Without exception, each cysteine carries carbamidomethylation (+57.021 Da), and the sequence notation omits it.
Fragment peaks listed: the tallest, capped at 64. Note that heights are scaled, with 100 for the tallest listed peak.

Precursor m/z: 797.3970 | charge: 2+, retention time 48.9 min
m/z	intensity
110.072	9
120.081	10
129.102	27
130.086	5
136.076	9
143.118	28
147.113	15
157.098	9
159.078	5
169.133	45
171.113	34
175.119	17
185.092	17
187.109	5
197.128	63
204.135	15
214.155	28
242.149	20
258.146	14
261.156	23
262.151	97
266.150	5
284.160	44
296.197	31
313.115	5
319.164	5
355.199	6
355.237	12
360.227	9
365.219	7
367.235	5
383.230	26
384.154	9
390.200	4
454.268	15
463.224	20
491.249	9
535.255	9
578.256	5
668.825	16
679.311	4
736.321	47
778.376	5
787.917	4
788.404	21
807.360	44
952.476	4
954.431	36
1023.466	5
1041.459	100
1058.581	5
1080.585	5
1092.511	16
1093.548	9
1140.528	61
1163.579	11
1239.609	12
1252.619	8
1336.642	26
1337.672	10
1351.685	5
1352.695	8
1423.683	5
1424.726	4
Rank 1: AVSPVVSFAGTN[Deamidated]SNSR (75%) / AVSPVVSFAGTNSN[Deamidated]SR (25%)
Source protein: Lipoprotein (MXAN_2710, Q1D8U6)
Taxon: Myxococcus xanthus
Observed mass: 1592.779 Da
Ion assignments (first sequence): y10 (1041.459), y2 (262.151), PV internal (197.128), y11 (1140.528), y7 (736.321), PV-28 internal (169.133), VSP internal (284.160), y8 (807.360), y9 (954.431), b2 (171.113), PVV internal (296.197), a2 (143.118), y13 (1336.642), VSPV internal (383.230), p-18^2+ (788.404), y4 (463.224), y1 (175.119), SP internal (185.092), y13^2+ (668.825), b5 (454.268), b3 (258.146), y12 (1239.609), imm F (120.081), SP-28 internal (157.098), b4 (355.199), GT internal (159.078), y14 (1423.683), VS internal (187.109), y5 (578.256), VSP-18 internal (266.150), y10-18 (1023.466), y6 (679.311)

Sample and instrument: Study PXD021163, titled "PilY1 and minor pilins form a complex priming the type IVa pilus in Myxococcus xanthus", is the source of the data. The sample was taken from Myxococcus xanthus DK 1622. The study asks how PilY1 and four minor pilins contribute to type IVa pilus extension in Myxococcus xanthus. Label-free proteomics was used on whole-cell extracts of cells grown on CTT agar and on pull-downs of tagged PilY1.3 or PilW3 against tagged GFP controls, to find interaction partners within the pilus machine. Sample conditions: strain: DK1622 derivative. The proteins had been digested by trypsin. The experiment used Q Exactive as its mass spectrometer.